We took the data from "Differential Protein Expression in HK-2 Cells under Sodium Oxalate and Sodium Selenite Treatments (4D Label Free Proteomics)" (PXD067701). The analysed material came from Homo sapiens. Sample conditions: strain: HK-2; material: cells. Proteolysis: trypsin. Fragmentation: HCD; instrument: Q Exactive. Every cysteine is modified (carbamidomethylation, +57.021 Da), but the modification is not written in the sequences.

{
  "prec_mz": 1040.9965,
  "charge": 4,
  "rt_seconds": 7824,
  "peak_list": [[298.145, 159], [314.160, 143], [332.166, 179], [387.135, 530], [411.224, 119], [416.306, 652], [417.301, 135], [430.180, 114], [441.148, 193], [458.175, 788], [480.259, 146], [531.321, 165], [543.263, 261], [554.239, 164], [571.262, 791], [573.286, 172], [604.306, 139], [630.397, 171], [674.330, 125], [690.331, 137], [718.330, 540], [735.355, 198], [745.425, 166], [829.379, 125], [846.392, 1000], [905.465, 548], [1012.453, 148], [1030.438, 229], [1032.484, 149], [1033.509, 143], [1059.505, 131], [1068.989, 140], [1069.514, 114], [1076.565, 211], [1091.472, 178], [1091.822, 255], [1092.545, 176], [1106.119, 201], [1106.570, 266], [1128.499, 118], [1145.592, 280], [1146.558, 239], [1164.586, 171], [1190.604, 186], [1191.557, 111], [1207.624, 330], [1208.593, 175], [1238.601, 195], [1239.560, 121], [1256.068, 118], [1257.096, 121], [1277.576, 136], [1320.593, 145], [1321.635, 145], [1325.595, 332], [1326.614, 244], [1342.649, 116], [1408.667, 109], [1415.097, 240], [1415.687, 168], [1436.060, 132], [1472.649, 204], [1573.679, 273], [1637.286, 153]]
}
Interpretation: CPEALFQPSFLGMESCGIHETTFNSIMK[+43.0058]CDVDIRK - 40%
Measured neutral mass: 4159.957 Da
Fragment assignments: {"y_3": 416.306, "y_4": 531.321, "y_5": 630.397, "y_6": 745.425, "y_7": 905.465, "y_8": 1076.565, "y_9": 1207.624, "y_9 2+": 604.306, "b_3": 387.135, "b_4": 458.175, "b_5": 571.262, "b_6": 718.330, "b_7": 846.392, "b_23 2+": 1320.593, "b_9-H2O": 1012.453, "a_4": 430.180, "a_5": 543.263, "a_6": 690.331, "internal PEA": 298.145, "internal PSF": 332.166}